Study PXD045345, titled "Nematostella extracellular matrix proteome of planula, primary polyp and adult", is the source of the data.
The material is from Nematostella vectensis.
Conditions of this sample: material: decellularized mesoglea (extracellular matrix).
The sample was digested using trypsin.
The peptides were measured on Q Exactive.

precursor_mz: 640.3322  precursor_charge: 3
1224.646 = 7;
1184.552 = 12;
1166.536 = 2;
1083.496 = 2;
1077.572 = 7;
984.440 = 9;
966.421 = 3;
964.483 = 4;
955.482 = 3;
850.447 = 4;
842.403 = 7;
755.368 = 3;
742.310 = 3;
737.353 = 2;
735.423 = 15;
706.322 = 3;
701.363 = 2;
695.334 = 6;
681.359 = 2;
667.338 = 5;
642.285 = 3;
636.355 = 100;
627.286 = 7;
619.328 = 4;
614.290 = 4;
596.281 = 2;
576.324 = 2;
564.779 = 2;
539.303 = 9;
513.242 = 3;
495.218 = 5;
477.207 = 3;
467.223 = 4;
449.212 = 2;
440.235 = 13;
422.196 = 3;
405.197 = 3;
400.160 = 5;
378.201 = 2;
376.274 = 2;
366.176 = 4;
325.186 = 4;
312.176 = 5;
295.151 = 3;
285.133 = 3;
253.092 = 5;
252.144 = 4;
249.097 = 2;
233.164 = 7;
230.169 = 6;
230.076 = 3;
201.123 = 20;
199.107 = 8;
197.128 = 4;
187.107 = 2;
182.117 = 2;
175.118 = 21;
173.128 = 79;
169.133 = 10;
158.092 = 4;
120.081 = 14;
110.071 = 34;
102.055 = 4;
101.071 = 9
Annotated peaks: y5 (636.355), a2 (173.128), immonium H (110.071), y1 (175.118), b2 (201.123), y6 (735.423), immonium F (120.081), y3 (440.235), b10 (1184.552), internal VP-CO (169.133), immonium Q (101.071), y4 (539.303), y10 (1224.646), b7 (842.403), y9 (1077.572), b6 (695.334), y2 (312.176), internal DH (253.092), internal DHF (400.160), internal ELDH (495.218), a6 (667.338), y5-NH3 (619.328), y1-NH3 (158.092), y8 (964.483), y7 (850.447), immonium E (102.055), internal VP (197.128), internal PVQ (325.186), internal LDH (366.176), b8 (955.482), internal LDHF (513.242), internal HF (285.133), internal ND (230.076), y2-NH3 (295.151), y11²⁺ (681.359), b10-H2O (1166.536)
Assignment: TVELDHFLNDVPVQHR
Confidence: 99%
Theoretical neutral mass: 1917.9697 Da
Backbone bonds with an ion: 12 of 15
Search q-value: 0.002
Protein's organism: Nematostella vectensis
Precursor neutral mass: 1917.975 Da
Stretches of unproven order: T1-V2, E3-D5